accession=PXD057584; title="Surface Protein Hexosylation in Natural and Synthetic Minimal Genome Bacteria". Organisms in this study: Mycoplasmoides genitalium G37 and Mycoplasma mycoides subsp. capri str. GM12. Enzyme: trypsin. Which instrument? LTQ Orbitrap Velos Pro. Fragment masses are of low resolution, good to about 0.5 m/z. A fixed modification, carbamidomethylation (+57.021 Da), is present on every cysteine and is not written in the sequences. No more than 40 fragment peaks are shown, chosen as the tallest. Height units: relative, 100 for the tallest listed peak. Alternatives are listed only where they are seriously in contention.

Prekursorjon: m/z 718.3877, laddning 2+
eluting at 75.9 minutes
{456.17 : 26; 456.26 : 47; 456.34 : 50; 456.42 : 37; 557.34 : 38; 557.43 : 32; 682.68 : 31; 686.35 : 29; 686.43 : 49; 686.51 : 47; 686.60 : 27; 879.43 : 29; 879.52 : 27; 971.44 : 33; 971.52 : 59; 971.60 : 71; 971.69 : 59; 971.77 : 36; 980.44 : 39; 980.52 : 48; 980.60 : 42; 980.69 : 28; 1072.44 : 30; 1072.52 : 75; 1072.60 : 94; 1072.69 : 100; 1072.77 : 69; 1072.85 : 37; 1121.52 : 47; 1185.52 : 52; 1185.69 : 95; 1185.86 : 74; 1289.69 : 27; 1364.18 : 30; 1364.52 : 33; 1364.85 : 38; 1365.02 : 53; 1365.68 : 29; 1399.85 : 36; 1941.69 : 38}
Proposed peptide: SYITGDLETPVLK, probability 99%
PTMs: none; Molecular formula: C65H106N14O22; Share of listed intensity explained: 28%; Backbone bonds with an ion: 7 of 12; Residues whose order the peaks leave open: S1-Y2, G5-L7, P10-L12
Annotated peaks:
456.34 → y4
557.34 → y5
686.43 → y6
971.60 → y9
1072.69 → y10
1185.69 → y11
879.43 → b8
980.52 → b9
1289.69 → b12